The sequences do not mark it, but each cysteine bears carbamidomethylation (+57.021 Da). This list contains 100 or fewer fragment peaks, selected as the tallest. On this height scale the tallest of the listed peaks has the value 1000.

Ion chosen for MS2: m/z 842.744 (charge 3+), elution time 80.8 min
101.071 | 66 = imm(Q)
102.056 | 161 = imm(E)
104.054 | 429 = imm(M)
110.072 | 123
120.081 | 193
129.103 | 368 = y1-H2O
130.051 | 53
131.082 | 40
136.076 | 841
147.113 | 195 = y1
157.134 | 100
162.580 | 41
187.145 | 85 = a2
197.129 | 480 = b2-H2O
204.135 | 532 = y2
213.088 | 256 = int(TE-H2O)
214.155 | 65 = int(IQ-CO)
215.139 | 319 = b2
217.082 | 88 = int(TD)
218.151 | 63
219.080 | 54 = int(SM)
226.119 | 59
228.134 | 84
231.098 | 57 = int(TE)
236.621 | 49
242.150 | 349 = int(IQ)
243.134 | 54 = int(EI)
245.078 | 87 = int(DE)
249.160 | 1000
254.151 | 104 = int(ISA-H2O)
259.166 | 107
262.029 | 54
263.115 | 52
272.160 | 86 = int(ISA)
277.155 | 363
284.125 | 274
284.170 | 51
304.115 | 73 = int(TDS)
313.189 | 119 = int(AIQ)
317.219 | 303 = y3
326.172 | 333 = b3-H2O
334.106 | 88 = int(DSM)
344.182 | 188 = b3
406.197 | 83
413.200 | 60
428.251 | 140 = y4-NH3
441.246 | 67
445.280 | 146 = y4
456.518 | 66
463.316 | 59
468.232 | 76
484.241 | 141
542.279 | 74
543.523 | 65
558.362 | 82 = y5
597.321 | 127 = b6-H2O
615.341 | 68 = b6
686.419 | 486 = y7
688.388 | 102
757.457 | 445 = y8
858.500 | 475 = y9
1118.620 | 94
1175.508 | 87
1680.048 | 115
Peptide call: LTEISALMTDSMDEMTAGAIQIGK
Confidence in the match: fairly confident
Lower-ranked matches: -
Chemical formula: C105H180N26O39S3 | Calculated monoisotopic mass: 2525.2063 Da | Neutral mass: 2525.210 Da

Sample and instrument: Sample conditions: material: cell pellet. The proteins had been digested by trypsin. Data were collected on Q Exactive.